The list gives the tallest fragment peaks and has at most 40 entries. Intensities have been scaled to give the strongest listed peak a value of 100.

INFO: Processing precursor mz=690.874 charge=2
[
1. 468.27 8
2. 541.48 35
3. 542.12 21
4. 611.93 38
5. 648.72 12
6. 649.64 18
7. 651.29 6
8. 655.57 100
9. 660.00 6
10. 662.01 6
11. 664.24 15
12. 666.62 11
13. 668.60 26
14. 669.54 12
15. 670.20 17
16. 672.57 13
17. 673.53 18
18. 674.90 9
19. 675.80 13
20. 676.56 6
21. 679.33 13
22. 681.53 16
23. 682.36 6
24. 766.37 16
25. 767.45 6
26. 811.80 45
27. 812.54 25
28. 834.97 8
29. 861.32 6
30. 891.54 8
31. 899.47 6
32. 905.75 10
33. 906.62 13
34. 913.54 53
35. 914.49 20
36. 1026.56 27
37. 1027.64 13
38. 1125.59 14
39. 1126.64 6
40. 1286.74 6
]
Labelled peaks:
y5: 651.29
y6 +D: 766.37
y7 +F: 913.54
y8 +L: 1026.56
y9 +V: 1125.59
y10++ +P: 611.93
b4: 468.27
y6 iso1: 767.45
y7 iso1: 914.49
y8 iso1: 1027.64
y9 iso1: 1126.64
Sequence: (cam)-TPVLFDVYEIK
How sure: 75%
Precursor neutral mass: 1379.733 Da

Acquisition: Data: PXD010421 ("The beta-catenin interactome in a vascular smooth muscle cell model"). The analysed material came from Rattus norvegicus. Conditions of this sample: strain: A10 (ATCC CRL-1476); material: aortic vascular smooth muscle cells; medium: high glucose DMEM with 10% fetal bovine serum; treatment: rabbit serum control pull-down; extract: immunoprecipitate eluate. Cleavage enzyme: trypsin. The instrument was LTQ Orbitrap Elite, and the fragmentation method was CID. Fragments were measured at unit resolution, so match them within 0.5 m/z.